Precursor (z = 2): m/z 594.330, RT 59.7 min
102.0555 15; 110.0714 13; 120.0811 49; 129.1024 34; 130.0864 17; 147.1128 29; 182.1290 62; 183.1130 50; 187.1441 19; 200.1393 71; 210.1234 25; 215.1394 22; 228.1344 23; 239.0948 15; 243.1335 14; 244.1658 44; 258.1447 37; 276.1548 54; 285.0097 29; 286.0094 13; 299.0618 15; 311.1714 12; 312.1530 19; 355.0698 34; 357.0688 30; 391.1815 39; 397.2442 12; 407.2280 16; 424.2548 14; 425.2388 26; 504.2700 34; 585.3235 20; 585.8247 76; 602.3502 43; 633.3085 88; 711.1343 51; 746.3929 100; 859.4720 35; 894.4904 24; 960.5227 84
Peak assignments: 147.1128 [y1+], 276.1548 [y2+], 391.1815 [y3+], 504.2700 [y4+], 633.3085 [y5+], 746.3929 [y6+], 859.4720 [y7+], 960.5227 [y8+], 228.1344 [b2+], 129.1024 [y1-H2O+], 130.0864 [y1-NH3+], 258.1447 [y2-H2O+], 210.1234 [b2-H2O+], 311.1714 [b3-H2O+], 312.1530 [b3-NH3+], 424.2548 [b4-H2O+], 425.2388 [b4-NH3+], 894.4904 [b8-H2O+], 200.1393 [a2+], 585.3235 [parent-H2O++], 187.1441 [int(TL-CO)], 215.1394 [int(TL)], 243.1335 [int(IE)], 102.0555 [imm(E)]
Candidate: QVTLIEIDEK
Certainty: firm, 99%
Formula: C52H90N12O19; Calculated monoisotopic mass: 1186.6445 Da; Share of listed intensity explained: 61%; Backbone bonds with an ion: 8 of 9; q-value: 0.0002; From protein: Dynein-1, subspecies f (Dhc98D, Q9VAV5); Residues: 1556-1565; Protein's organism: Drosophila melanogaster; Neutral mass: 1186.645 Da; Order taken from the database: Q1-V2

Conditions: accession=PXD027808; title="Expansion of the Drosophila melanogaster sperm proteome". Sample: Drosophila melanogaster. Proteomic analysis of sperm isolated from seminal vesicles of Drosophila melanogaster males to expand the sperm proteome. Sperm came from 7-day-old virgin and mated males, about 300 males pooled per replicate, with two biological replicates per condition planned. Experimental condition: strain: w1118; material: sperm from seminal vesicles; time: 7 days old; medium: cornmeal medium. The protein sample was treated with trypsin for digestion. Instrument for these spectra: Q Exactive.